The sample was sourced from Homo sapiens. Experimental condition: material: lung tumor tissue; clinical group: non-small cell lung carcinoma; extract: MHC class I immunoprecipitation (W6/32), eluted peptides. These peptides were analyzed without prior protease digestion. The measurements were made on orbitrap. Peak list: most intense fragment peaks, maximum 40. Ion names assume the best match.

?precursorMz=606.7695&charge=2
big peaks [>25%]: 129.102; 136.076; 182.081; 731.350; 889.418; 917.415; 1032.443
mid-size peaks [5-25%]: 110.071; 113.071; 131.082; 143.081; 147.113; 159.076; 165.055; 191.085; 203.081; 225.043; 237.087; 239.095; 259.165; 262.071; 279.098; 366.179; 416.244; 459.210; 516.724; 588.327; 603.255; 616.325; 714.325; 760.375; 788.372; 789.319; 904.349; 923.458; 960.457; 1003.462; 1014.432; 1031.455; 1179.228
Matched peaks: 136.076 (immonium Y), 182.081 (y1), 279.098 (y2-17), 366.179 (b6^2), 416.244 (b3), 459.210 (b8^2), 588.327 (a5), 616.325 (b5), 714.325 (b6-17), 731.350 (b6), 760.375 (a7), 788.372 (b7), 889.418 (a8), 917.415 (b8), 1003.462 (a9), 1014.432 (b9-17), 1031.455 (b9)
Likeliest peptide: KMRAEDGENY [very strong, 99%]
Elemental formula: C49H77N15O19S; Theoretical neutral mass: 1211.5241 Da; Mass error: +0.3 ppm; Protein's organism: Homo sapiens; Precursor neutral mass: 1211.524 Da; Order taken from the database: K1-R3, A4-E5